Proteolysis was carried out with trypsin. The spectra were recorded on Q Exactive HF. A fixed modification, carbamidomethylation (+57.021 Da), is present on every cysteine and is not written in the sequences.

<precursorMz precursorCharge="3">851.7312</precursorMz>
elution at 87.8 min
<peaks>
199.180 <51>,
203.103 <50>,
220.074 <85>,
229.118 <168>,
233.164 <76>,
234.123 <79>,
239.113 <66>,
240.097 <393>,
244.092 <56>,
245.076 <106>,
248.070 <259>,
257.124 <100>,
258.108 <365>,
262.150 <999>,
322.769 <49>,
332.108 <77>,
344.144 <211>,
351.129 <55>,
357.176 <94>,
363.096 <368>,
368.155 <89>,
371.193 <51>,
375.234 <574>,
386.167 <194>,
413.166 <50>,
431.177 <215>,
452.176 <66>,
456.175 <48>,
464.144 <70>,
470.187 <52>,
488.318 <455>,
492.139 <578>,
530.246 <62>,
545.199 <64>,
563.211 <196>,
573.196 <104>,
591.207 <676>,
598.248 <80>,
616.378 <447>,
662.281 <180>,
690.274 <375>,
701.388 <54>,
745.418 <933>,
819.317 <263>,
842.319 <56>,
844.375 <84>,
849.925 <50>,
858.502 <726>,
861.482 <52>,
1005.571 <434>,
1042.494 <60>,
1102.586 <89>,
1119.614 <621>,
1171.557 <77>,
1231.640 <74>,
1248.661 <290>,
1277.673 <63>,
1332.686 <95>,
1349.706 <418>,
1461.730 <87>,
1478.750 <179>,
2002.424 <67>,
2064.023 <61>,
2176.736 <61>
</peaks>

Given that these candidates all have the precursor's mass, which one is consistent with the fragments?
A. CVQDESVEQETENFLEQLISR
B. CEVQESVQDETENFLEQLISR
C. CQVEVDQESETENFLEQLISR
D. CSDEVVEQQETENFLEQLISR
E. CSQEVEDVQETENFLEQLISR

Result: D, CSDEVVEQQETENFLEQLISR.

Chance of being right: 0.99
Interpreted peaks: [(262.150, "y2"), (375.234, "y3"), (488.318, "y4"), (616.378, "y5"), (745.418, "y6"), (858.502, "y7"), (1005.571, "y8"), (1119.614, "y9"), (1248.661, "y10"), (1349.706, "y11"), (1478.750, "y12"), (248.070, "b2"), (363.096, "b3"), (492.139, "b4"), (591.207, "b5"), (690.274, "b6"), (819.317, "b7"), (1102.586, "y9-17"), (1231.640, "y10-17"), (1332.686, "y11-17"), (1461.730, "y12-17"), (573.196, "b5-18"), (220.074, "a2"), (464.144, "a4"), (563.211, "a5"), (662.281, "a6"), (229.118, "int. EV"), (240.097, "int. EQ-18"), (244.092, "int. EN"), (245.076, "int. DE"), (257.124, "int. QQ"), (258.108, "int. EQ"), (332.108, "int. SDE"), (344.144, "int. DEV"), (357.176, "int. VEQ"), (368.155, "int. EQQ-18"), (371.193, "int. LEQ"), (386.167, "int. EQQ"), (431.177, "int. SDEV")]